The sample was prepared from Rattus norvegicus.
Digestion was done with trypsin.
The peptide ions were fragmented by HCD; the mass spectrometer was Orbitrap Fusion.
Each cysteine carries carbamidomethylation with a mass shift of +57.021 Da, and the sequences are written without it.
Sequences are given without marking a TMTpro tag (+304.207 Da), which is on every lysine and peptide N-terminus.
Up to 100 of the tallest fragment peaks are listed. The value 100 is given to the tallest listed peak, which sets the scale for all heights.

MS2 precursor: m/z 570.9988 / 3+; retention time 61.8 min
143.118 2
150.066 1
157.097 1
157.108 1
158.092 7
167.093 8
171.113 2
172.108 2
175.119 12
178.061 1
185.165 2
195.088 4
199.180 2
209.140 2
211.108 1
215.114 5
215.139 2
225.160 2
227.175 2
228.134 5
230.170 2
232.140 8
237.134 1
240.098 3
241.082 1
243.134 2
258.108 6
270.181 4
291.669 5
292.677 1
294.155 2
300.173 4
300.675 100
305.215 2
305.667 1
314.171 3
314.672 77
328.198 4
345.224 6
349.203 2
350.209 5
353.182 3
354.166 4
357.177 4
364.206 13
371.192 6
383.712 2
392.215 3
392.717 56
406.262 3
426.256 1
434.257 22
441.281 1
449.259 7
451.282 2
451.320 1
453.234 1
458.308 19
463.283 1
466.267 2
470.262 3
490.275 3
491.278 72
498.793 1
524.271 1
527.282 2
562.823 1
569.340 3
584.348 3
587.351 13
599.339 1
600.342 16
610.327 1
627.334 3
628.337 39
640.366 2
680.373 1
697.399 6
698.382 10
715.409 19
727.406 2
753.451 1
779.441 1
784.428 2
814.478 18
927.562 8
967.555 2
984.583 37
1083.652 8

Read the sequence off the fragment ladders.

The 3+ precursor at m/z 570.9988 corresponds to a neutral mass of 1709.975 Da.

The y ions, taken from the C-terminus, build up from water plus a proton (19.018):
y1 175.119: +156.101 = R
y2 232.140: +57.021 = G
y3 345.224: +113.084 = L/I
y4 458.308: +113.084 = L/I
y5 587.351: +129.043 = E
y6 715.409: +128.058 = Q
y7 814.478: +99.069 = V
y8 927.562: +113.084 = L/I
y9 984.583: +57.021 = G
y10 1083.652: +99.069 = V
Spacing between the final y ion and MH+: 627.33 = maybe H + W, after taking off the terminal +304.21; order not shown

Starting from a proton (1.007), the b series reads from the N-terminus:
b1 434.257: +433.250 = E with the terminal +304.21
b2 491.278: +57.021 = G
b3 628.337: +137.059 = H
b4 727.406: +99.069 = V
b5 784.428: +57.022 = G

matched_peptide = EGHVGLVQELLGR; calculated_mass = 1709.975 Da. Note that the steps do not separate L from I.

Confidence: firm
Fragment matches: 175.119 y1 +R; 232.140 y2 +G; 345.224 y3 +L; 458.308 y4 +L; 587.351 y5 +E; 715.409 y6 +Q; 814.478 y7 +V; 927.562 y8 +L; 984.583 y9 +G; 1083.652 y10 +V; 434.257 b1 +E; 491.278 b2 +G; 628.337 b3 +H; 314.672 b3²⁺; 727.406 b4 +V; 364.206 b4²⁺; 784.428 b5 +G; 392.717 b5²⁺; 449.259 b6²⁺ +L; 498.793 b7²⁺ +V; 562.823 b8²⁺ +Q; 157.108 y1-H2O; 158.092 y1-NH3; 215.114 y2-NH3; 328.198 y3-NH3; 441.281 y4-NH3; 569.340 y5-H2O; 697.399 y6-H2O; 698.382 y6-NH3; 349.203 y6-H2O²⁺; 967.555 y9-NH3; 610.327 b3-H2O; 305.667 b3-H2O²⁺; 383.712 b5-H2O²⁺; 406.262 a1; 463.283 a2; 600.342 a3; 143.118 internal-GL-CO; 157.097 internal-VG; 167.093 internal-GH-CO; 171.113 internal-GL; 195.088 internal-GH; 199.180 internal-LL-CO; 209.140 internal-HV-CO; 215.139 internal-EL-CO; 227.175 internal-LL; 228.134 internal-VQ; 237.134 internal-HV; 240.098 internal-QE-H2O; 243.134 internal-EL; 258.108 internal-QE; 270.181 internal-VGL; 294.155 internal-GHV; 353.182 internal-QEL-H2O; 357.177 internal-VQE; 371.192 internal-QEL; 470.262 internal-LVQE; 305.215 cleaved tag